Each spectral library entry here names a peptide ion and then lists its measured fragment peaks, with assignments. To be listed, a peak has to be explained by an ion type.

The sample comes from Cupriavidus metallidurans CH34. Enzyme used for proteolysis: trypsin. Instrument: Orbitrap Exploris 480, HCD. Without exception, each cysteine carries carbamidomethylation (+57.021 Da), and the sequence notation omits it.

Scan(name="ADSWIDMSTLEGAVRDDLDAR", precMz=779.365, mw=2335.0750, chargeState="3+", msms={175.119: (441, "y1"), 187.070: (102, "b2"), 229.119: (118, "y4-NH3^2"), 246.155: (999, "y2"), 442.170: (113, "b4-H2O"), 474.266: (102, "y4"), 544.279: (136, "y10^2"), 759.383: (185, "y14^2"), 824.904: (279, "y15^2"), 873.422: (143, "y16-H2O^2"), 882.417: (430, "y16^2"), 938.947: (406, "y17^2"), 959.503: (265, "y8"), 1631.751: (122, "y15-NH3"), 1632.793: (107, "b15")})
Estimated confidence: 0.99

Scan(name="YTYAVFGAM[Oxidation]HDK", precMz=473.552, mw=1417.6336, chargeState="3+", msms={237.123: (999, "a2"), 244.128: (83, "y2-H2O"), 247.107: (147, "b2-H2O"), 265.118: (392, "b2"), 399.198: (186, "y3"), 411.181: (185, "y7^2"), 482.233: (103, "y4-CH4SO"), 496.235: (91, "y9^2"), 553.269: (91, "y5-CH4SO"), 610.293: (366, "y6-CH4SO"), 674.294: (322, "y6"), 757.366: (389, "y7-CH4SO"), 821.364: (390, "y7"), 920.446: (133, "y8"), 927.460: (106, "y9-CH4SO"), 991.450: (124, "y9")})
Estimated confidence: 0.99